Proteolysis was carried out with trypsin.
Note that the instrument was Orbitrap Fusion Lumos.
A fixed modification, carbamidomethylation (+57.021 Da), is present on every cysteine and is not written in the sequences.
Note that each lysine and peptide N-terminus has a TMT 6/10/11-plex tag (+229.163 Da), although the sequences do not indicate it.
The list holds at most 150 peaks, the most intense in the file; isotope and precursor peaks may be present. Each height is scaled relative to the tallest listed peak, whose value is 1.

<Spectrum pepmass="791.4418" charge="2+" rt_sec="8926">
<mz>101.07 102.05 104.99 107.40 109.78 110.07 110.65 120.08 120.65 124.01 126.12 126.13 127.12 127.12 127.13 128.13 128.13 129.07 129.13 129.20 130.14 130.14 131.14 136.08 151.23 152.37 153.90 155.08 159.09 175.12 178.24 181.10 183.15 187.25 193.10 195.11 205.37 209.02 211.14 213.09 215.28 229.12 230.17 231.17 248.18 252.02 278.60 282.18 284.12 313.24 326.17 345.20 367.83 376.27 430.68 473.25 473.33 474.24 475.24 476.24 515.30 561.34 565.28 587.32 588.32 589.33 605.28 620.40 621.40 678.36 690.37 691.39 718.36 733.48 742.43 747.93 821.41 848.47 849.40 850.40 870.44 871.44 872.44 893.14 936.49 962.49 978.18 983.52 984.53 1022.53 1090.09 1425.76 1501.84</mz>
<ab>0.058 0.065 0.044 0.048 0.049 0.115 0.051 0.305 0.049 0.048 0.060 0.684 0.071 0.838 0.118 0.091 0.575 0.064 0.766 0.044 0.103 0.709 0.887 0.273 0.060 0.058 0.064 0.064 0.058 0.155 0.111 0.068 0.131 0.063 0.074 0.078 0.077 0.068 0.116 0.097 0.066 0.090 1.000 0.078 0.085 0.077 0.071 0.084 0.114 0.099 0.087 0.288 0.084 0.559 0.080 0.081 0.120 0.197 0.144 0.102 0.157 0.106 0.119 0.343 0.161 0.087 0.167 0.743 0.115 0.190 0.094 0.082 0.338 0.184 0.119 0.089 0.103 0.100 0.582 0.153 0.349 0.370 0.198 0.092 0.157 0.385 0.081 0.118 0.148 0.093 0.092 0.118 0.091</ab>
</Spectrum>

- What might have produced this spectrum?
  DMELMLPFK, probability 0.95

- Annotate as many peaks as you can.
  102.05 immonium E, 120.08 immonium F, 126.12 reporter ion, 126.13 reporter ion, 127.12 reporter ion, 127.12 reporter ion, 127.13 reporter ion, 128.13 reporter ion, 128.13 reporter ion, 129.13 reporter ion, 130.14 reporter ion, 130.14 reporter ion, 131.14 reporter ion, 230.17 tag ion, 231.17 tag ion iso1, 345.20 b1, 376.27 y1, 605.28 b3, 620.40 y3, 621.40 y3 iso1, 690.37 a4, 718.36 b4, 733.48 y4, 821.41 a5, 849.40 b5, 850.40 b5 iso1, 962.49 b6

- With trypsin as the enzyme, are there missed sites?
  Zero.

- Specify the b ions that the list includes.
  b1, b3, b4, b5 and b6.

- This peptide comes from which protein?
  Epoxide hydrolase N-terminal domain-containing protein (EPHX1, A0ABI7WRD4), residues 553 to 561.